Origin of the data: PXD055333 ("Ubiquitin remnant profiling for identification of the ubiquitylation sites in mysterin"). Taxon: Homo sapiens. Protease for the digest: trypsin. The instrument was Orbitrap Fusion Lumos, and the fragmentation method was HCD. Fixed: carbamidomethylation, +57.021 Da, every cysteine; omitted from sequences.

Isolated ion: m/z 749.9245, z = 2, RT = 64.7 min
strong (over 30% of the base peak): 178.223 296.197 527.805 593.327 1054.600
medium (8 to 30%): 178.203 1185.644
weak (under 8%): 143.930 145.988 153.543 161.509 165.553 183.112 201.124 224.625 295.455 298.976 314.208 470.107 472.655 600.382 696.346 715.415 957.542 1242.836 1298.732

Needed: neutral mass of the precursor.
1497.834 Da, calculated as (m/z − 1.00728) × 2.

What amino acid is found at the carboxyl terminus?
Arginine, written R.

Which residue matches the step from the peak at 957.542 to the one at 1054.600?
The residue mass of proline (P) is 97.053, which matches the gap of 97.058.

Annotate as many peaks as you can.
1054.600 (y(8)) | 527.805 (y(8)(2+)) | 296.197 (b(3)-18) | 593.327 (y(9)(2+)) | 1185.644 (y(9)) | 1298.732 (y(10)) | 715.415 (y(6)) | 314.208 (b(3)) | 957.542 (y(7)) | 600.382 (y(5)) | 201.124 (b(2)) | 183.112 (b(2)-18)

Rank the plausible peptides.
VTIMPK[GG]DIQLAR
Est. probability: 99%
Also possible: none

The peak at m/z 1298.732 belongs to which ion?
Peak at m/z 1298.732, assigned y(10): the last 10 residues (IMPKDIQLAR), charge 1+.

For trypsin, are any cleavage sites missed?
Zero.